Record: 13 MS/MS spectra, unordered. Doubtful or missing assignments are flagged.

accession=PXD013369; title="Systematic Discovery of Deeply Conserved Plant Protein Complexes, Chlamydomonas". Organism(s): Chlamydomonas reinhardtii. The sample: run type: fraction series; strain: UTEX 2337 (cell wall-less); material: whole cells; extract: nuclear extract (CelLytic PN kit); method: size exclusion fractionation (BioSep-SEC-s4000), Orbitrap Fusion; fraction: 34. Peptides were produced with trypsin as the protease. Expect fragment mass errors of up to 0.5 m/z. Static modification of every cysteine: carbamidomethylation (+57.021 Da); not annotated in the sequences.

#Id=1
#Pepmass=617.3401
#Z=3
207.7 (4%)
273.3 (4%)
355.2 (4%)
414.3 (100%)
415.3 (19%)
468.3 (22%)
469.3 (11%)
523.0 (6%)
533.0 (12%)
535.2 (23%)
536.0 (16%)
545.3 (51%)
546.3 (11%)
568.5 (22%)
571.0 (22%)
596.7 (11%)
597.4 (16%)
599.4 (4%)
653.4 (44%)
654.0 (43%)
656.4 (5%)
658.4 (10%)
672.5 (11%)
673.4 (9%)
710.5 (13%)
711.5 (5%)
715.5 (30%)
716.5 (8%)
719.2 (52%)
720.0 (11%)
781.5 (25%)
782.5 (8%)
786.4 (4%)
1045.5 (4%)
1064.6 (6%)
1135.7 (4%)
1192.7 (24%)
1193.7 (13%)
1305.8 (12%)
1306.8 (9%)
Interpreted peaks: 414.3: y4, 207.7: y4++, 545.3: y5 +M, 273.3: y5++, 658.4: y6 +L, 715.5: y7 +G, 786.4: y8 +A, 535.2: y11++ +PDA, 571.0: y12++ +A, 597.4: b6, 710.5: b7 +L, 781.5: b8 +A, 1064.6: b11 +PDA, 533.0: b11++, 1135.7: b12 +A, 568.5: b12++, 1192.7: b13 +G, 596.7: b13++, 1305.8: b14 +L, 653.4: b14++, 719.2: b15++ +M, 415.3: y4 M+1, 546.3: y5 M+1, 711.5: b7 M+1, 716.5: y7 M+1, 782.5: b8 M+1, 1193.7: b13 M+1, 1306.8: b14 M+1
Best hit: LGLVDVLAPDAAGLMPAAR
Assignment confidence: fairly confident
Molecular formula: C82H140N22O24S; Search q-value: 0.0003

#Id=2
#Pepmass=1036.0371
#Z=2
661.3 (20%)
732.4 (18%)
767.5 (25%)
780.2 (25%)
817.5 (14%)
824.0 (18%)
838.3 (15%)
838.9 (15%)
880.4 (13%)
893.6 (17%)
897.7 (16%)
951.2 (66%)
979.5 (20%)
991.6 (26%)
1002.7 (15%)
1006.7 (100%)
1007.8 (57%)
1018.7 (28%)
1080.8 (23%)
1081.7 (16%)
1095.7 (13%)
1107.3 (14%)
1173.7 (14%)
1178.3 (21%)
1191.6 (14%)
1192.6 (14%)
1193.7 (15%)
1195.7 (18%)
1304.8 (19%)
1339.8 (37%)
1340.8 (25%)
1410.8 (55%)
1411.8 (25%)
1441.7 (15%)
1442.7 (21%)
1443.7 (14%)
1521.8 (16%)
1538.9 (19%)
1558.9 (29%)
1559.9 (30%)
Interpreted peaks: 767.5: y7, 1080.8: y10 +SLL, 1195.7: y11 +D, 1339.8: y13 +GS, 1410.8: y14 +A, 1538.9: y15 +Q, 951.2: y18++ +PQH, 979.5: y19++ +G, 661.3: b6, 732.4: b7 +A, 991.6: b10 +GSD, 1191.6: b12 +SL, 1304.8: b13 +L, 1521.8: y15-NH3, 1173.7: b12-H2O, 1081.7: y10 M+1, 1340.8: y13 M+1, 1411.8: y14 M+1
Best hit: IGPQHQAGSDSLLTSATFIK
Assignment confidence: confident
Molecular formula: C91H147N25O30; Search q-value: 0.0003

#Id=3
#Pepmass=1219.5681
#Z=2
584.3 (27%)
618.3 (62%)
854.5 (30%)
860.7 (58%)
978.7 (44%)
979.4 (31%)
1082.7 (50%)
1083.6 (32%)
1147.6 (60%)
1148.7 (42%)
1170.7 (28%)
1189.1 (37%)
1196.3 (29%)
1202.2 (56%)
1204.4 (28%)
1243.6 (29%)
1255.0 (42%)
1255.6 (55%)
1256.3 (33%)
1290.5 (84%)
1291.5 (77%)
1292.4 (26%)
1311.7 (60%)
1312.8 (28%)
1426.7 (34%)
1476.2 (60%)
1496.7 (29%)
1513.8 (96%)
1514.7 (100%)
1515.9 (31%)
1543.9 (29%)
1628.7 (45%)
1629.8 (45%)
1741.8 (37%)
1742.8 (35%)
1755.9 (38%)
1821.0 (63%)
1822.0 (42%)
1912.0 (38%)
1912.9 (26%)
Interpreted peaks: 618.3: y6, 854.5: y8 +HV, 1082.7: y10 +NN, 1311.7: y12 +ND, 1426.7: y13 +D, 1513.8: y14 +S, 1628.7: y15 +D, 1741.8: y16 +L, 584.3: b5, 1821.0: b16, 1496.7: y14-NH3, 1083.6: y10 M+1, 1312.8: y12 M+1, 1514.7: y14 M+1, 1629.8: y15 M+1, 1742.8: y16 M+1, 1822.0: b16 M+1
Best hit: IVELEILDSDNDNNHVGVDGDR
Assignment confidence: fairly confident
Molecular formula: C100H160N30O41; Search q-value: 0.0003

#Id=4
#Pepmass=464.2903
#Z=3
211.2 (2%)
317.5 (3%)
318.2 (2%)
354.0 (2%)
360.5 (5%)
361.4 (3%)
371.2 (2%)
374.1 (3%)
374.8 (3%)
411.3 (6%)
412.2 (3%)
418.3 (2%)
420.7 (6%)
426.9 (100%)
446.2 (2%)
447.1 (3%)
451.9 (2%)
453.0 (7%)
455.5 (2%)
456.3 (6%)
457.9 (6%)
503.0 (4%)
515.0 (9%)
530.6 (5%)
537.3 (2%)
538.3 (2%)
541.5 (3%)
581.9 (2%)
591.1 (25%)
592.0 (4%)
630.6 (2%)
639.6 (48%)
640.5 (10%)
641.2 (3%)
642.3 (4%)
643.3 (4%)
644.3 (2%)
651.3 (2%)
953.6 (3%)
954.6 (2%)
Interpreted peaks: 456.3: y4, 953.6: y9, 541.5: y10++ +K, 591.1: y11++ +V, 639.6: y12++ +P, 426.9: y12+++, 211.2: b2 +LP, 954.6: y9 M+1
Best hit: LPVKPGTELVLPK
Assignment confidence: confident
Molecular formula: C66H115N15O17; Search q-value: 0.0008

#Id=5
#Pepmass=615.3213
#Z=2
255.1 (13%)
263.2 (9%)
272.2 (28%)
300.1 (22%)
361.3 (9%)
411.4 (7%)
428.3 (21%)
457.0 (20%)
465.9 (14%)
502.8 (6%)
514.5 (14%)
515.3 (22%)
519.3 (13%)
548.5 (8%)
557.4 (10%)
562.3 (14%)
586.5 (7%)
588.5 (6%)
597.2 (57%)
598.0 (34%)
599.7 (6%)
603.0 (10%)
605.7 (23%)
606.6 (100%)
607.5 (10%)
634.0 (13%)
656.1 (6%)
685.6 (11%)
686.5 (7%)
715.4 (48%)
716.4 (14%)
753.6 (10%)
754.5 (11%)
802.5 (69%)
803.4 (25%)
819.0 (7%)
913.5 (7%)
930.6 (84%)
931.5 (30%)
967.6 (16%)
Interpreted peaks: 361.3: y2 +WR, 519.3: y4 +SA, 715.4: y6 +PV, 802.5: y7 +S, 930.6: y8 +Q, 465.9: y8++, 300.1: b2 +WL, 428.3: b3 +Q, 515.3: b4 +S, 913.5: y8-NH3, 457.0: y8-H2O++, 411.4: b3-NH3, 272.2: a2, 606.6: p-H2O++, 716.4: y6 M+1, 803.4: y7 M+1, 931.5: y8 M+1
Best hit: WLQSPVSAWR
Assignment confidence: confident
Molecular formula: C58H84N16O14; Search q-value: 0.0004

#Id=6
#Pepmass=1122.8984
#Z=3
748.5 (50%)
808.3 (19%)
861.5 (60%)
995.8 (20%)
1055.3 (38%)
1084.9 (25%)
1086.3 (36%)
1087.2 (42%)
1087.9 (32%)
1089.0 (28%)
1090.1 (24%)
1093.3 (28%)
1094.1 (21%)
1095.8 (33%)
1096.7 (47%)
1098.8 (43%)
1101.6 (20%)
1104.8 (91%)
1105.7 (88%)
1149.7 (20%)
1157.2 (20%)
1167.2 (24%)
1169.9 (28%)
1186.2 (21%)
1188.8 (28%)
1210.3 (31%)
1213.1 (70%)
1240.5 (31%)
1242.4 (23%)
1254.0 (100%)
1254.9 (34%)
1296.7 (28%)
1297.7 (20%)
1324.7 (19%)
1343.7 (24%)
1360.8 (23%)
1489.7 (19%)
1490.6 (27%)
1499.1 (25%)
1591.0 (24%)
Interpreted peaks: 748.5: y6, 861.5: y7 +L, 1188.8: y10 +NNV, 1360.8: y12 +GD, 1489.7: y13 +E, 995.8: y17++, 1499.1: y26++, 1591.0: b15, 1254.0: b23++
Best hit: LSGLPTLFASYVQNVTWEGDNNVLCLQTAR
Assignment confidence: fairly confident
Molecular formula: C149H232N40O47S; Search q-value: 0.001

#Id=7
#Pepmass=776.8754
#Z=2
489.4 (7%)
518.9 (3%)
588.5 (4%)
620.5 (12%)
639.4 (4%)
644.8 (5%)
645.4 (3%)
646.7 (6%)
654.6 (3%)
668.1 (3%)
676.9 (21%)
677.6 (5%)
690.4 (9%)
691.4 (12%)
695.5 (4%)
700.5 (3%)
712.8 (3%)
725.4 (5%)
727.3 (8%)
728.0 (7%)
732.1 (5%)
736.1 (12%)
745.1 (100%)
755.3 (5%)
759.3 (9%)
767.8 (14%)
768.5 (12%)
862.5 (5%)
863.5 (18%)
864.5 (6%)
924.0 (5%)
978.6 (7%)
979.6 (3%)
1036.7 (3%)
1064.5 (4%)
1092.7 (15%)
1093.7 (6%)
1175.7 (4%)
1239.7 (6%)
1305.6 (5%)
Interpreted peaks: 489.4: y4, 691.4: y6 +SD, 863.5: y8 +GD, 978.6: y9 +D, 1092.7: y10 +N, 1239.7: y11 +M(ox), 620.5: y11++, 676.9: y12++ +I, 727.3: y13++ +T, 690.4: b6, 862.5: b8 +GD, 1064.5: b10 +SD, 1305.6: b12 +KL, 1175.7: b11-NH3, 767.8: p-H2O++, 864.5: y8 M+1, 979.6: y9 M+1, 1093.7: y10 M+1
Best hit: VTIM(ox)NDGDSDKLTK
Assignment confidence: confident
Molecular formula: C63H109N17O26S; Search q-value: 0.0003

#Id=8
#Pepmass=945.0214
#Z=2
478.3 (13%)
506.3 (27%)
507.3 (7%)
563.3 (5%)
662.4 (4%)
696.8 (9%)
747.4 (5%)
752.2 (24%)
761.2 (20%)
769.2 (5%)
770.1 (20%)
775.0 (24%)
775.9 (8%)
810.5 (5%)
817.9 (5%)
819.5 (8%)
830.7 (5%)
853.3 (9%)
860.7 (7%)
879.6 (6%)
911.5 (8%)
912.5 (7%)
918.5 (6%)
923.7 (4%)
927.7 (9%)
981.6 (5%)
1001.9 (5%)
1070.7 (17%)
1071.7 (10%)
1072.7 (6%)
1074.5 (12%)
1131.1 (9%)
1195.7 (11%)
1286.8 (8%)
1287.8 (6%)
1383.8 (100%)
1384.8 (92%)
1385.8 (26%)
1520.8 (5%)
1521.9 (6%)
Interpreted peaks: 747.4: y7, 860.7: y8 +I, 1070.7: y10 +PL, 1286.8: y12 +SE, 1383.8: y13 +P, 1520.8: y14 +H, 761.2: y14++, 853.3: y16++ +AL, 506.3: b5, 819.5: b8 +PSE, 1195.7: b12-H2O, 478.3: a5, 662.4: a7, 507.3: b5 M+1, 1071.7: y10 M+1, 1287.8: y12 M+1, 1384.8: y13 M+1, 1521.9: y14 M+1
Best hit: ALALHPSEPLIASVSLDR
Assignment confidence: fairly confident
Molecular formula: C84H141N23O26; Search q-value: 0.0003

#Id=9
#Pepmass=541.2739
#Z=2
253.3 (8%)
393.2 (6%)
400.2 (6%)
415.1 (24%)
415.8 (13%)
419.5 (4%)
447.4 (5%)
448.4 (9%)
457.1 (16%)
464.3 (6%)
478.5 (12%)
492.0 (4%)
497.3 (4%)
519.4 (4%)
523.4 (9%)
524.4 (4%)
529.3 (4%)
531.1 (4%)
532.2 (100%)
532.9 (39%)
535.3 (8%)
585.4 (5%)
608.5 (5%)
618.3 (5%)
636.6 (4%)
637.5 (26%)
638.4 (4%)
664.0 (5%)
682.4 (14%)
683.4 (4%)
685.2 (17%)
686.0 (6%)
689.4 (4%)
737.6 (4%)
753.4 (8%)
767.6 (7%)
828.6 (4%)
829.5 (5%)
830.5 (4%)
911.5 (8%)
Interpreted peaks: 393.2: y3 +SMR, 464.3: y4 +A, 535.3: y5 +A, 682.4: y6 +F, 753.4: y7 +A, 911.5: y9 +SA, 492.0: y10++ +A, 400.2: b5, 618.3: b7 +FA, 689.4: b8 +A, 529.3: b6-H2O, 532.2: p-H2O++, 683.4: y6 M+1
Best hit: VASAAFAASMR
Assignment confidence: confident
Molecular formula: C46H76N14O14S; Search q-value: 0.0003

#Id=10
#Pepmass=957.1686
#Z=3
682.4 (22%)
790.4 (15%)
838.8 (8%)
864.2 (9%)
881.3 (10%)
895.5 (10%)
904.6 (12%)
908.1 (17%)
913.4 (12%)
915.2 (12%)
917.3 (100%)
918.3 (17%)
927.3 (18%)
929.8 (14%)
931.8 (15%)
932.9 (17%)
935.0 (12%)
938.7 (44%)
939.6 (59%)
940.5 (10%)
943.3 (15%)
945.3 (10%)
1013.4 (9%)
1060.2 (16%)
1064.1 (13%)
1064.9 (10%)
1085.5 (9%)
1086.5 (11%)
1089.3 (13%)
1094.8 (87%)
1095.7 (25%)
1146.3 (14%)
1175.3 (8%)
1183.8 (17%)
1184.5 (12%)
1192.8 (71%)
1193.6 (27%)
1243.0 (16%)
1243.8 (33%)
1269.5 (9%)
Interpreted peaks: 790.4: y7, 939.6: y17++, 1094.8: y21++, 1192.8: y23++ +PV, 1243.0: y24++ +T, 682.4: b7, 1269.5: b25++, 1013.4: y9-H2O
Best hit: ASLITPVPGGVGPM(ox)TIAM(ox)LLQNTLESAR
Assignment confidence: fairly confident
Molecular formula: C124H213N33O40S2; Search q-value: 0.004

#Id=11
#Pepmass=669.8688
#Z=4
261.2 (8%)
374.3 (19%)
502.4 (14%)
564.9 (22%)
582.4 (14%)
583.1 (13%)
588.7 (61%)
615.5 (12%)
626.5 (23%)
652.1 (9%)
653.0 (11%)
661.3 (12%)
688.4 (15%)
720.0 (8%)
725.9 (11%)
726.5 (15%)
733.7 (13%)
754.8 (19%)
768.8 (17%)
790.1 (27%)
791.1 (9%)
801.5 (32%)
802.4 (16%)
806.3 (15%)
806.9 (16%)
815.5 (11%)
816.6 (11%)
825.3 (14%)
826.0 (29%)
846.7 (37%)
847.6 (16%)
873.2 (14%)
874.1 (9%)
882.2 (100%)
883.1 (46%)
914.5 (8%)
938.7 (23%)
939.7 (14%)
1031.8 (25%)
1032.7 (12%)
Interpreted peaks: 261.2: y3 +GGK, 374.3: y4 +L, 502.4: y5 +Q, 615.5: y6 +L, 801.5: y8 +EG, 914.5: y9 +L, 720.0: y14++, 733.7: b13++, 790.1: b14++ +L, 846.7: b15++ +L, 564.9: b15+++, 882.2: b16++ +A, 588.7: b16+++, 938.7: b17++ +L, 1031.8: b19++ +EG, 688.4: b19+++, 725.9: b20+++ +L, 806.3: b22+++ +QL, 825.3: b23+++ +G, 802.4: y8 M+1
Best hit: EAEAFKPQHLSNILLALEGLQLGGK
Assignment confidence: confident
Molecular formula: C121H198N32O36; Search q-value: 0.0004

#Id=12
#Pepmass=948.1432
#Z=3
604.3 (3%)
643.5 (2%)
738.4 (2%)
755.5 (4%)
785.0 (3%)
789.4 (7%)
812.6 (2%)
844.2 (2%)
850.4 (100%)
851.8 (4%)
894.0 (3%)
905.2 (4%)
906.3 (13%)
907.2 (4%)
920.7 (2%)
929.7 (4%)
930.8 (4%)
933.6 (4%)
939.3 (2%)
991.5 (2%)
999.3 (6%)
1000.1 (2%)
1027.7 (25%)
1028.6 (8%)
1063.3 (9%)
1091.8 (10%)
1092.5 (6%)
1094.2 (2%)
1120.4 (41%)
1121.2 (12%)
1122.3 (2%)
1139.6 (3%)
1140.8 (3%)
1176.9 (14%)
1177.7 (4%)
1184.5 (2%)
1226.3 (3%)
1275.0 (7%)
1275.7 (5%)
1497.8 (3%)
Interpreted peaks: 906.3: y18++, 999.3: y20++ +SV, 1027.7: y21++ +G, 1063.3: y22++ +A, 1120.4: y24++ +GG, 1176.9: y25++ +L, 1226.3: y26++ +V, 1275.0: y27++ +P, 850.4: y27+++, 604.3: b5, 789.4: b8 +GGA, 933.6: b10 +GS, 1091.8: y23++ or b22-H2O++
Best hit: YMPVLGGAGSVPFMVLGADVTHPTGAAAR
Assignment confidence: fairly confident
Molecular formula: C127H200N34O36S2; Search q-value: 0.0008

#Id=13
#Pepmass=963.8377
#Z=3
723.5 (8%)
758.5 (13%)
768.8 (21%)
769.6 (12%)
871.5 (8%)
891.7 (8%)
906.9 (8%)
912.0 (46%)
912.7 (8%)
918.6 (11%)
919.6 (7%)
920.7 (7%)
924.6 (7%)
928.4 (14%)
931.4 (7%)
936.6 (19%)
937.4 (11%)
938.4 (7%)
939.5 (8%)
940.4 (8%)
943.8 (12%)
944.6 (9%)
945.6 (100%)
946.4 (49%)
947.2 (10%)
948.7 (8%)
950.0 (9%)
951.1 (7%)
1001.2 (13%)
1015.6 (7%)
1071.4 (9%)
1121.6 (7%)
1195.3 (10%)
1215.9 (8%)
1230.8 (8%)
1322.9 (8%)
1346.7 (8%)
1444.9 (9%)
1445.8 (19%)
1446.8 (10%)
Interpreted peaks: 758.5: y7, 871.5: y8 +L, 1444.9: y13, 1346.7: b13, 1445.8: b14 +V, 1195.3: b22++, 1230.8: b23++ +A, 1322.9: b25++ +LA, 1071.4: b10-H2O or y10, 1446.8: b14 M+1
Best hit: LSMAEQETAQSAVVPLYTVLWAALAAR
Assignment confidence: tentative